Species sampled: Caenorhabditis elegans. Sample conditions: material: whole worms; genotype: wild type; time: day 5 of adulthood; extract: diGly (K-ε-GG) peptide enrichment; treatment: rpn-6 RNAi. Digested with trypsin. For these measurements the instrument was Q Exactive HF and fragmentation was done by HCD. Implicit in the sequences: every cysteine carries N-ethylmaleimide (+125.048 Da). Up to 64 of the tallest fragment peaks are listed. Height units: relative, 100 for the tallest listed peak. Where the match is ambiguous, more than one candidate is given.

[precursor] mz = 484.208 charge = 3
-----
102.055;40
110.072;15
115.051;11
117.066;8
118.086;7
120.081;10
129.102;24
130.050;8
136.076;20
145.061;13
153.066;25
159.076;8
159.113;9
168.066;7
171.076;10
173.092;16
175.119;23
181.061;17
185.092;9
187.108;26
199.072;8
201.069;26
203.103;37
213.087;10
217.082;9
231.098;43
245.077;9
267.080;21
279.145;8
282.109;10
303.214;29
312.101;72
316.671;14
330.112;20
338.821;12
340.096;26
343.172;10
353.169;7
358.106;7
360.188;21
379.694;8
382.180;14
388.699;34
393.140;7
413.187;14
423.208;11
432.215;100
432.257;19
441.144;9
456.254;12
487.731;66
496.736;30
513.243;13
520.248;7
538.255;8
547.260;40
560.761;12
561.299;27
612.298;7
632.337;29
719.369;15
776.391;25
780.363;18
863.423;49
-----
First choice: ECTESGSAEEKR
Reliability: 99%
Modifications: only the fixed ones | Formula: C56H91N17O26S | Calculated monoisotopic mass: 1449.6042 Da | Cleavages seen: 10 of 11 | Taxon: Caenorhabditis elegans | Neutral mass: 1449.602 Da
Fragment ions:
mz,ion
102.055,a1
117.066,internal SG-CO
145.061,internal SG
159.076,internal SA
175.119,y1
199.072,internal ES-H2O
203.103,internal TE-CO
213.087,internal TE-H2O
217.082,internal ES
231.098,internal TE
303.214,y2
316.671,y5^2+
330.112,a2
340.096,b2-H2O
358.106,b2
360.188,y6^2+
379.694,y7-H2O^2+
388.699,y7^2+
423.208,y8-H2O^2+
432.215,y8^2+
432.257,y3
441.144,b3-H2O
487.731,y9-H2O^2+
496.736,y9^2+
538.255,y10-H2O^2+
547.260,y10^2+
561.299,y4
632.337,y5
719.369,y6
776.391,y7
863.423,y8